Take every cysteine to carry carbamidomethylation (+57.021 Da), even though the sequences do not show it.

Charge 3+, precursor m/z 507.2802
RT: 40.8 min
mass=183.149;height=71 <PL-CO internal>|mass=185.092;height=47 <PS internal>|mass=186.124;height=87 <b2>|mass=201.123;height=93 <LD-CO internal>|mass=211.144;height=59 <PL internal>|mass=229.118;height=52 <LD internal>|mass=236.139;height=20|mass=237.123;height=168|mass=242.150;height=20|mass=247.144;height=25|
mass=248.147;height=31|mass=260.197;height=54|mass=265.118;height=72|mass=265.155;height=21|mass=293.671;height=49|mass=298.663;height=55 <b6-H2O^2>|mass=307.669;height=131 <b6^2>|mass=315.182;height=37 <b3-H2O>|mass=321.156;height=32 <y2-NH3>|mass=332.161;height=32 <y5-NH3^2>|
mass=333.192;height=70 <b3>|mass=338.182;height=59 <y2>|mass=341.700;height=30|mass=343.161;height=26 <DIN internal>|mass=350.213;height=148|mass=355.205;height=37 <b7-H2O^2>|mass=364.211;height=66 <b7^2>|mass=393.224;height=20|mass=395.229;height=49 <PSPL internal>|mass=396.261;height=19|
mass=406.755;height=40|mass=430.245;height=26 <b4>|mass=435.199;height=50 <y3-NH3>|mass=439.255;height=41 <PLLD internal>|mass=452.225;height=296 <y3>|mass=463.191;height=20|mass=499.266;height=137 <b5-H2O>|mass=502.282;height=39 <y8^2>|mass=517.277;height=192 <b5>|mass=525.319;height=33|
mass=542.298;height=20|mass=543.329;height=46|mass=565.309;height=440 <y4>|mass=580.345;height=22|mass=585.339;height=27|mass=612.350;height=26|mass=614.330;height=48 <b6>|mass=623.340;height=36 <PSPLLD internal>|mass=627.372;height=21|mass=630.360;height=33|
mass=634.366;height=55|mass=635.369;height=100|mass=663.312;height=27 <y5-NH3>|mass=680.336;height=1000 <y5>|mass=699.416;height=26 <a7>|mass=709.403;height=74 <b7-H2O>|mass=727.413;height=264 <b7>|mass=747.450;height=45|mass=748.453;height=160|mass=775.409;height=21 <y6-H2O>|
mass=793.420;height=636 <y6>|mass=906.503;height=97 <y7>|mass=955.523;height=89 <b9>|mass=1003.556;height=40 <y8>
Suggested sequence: GKFPSPLLDINYR
Probability correct: 0.99
Mods: none
Protein match: Fatty acid synthase subunit alpha (CTHT_0037740, G0S866)
Precursor neutral mass: 1518.819 Da

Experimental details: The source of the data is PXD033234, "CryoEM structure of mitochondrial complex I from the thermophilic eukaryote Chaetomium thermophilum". The sample was prepared from Thermochaetoides thermophila. Sample conditions: material: purified mitochondrial complex I. Digestion enzyme: trypsin. Instrument: Orbitrap Fusion Lumos (fragmentation by HCD).